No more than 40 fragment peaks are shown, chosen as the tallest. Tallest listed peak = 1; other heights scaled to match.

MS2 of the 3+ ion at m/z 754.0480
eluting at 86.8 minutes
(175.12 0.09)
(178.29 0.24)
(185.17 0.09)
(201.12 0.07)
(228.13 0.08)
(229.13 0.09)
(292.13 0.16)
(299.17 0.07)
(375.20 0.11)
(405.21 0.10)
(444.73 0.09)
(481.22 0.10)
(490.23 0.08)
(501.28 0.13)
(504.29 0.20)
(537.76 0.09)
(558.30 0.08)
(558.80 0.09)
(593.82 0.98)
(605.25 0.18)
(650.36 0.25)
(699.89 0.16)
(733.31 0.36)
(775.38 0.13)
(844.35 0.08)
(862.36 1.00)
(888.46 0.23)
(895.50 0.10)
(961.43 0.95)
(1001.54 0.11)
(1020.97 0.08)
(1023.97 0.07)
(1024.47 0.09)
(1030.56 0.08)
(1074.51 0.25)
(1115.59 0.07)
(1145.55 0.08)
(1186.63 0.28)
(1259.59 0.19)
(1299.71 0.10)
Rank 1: YQINQQLLNALVEQDDAER, 99%
Molecular formula: C96H154N28O35 | Calculated monoisotopic mass: 2259.1131 Da | Backbone bonds with an ion: 14 of 18 | Observed mass: 2259.122 Da
Matched peaks: 175.12 (y1), 228.13 (internal-IN), 292.13 (b2), 299.17 (internal-LNA), 375.20 (y3), 405.21 (b3), 481.22 (y8²⁺), 490.23 (y4), 537.76 (y9²⁺), 605.25 (y5), 733.31 (y6), 775.38 (b6), 844.35 (y7-H2O), 862.36 (y7), 888.46 (b7), 961.43 (y8), 1001.54 (b8), 1074.51 (y9), 1115.59 (b9), 1145.55 (y10), 1186.63 (b10), 1259.59 (y11), 1299.71 (b11)

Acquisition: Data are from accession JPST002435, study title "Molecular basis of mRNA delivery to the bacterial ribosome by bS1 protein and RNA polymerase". Source species: Escherichia coli. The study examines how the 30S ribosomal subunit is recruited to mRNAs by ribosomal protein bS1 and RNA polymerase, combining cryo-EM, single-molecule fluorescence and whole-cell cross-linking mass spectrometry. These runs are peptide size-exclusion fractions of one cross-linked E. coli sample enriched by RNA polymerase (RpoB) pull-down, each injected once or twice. Experimental condition: fraction: peptide SEC fraction 9. The digesting enzyme was trypsin. Fragmentation was carried out by HCD, with Orbitrap Fusion Lumos as the instrument.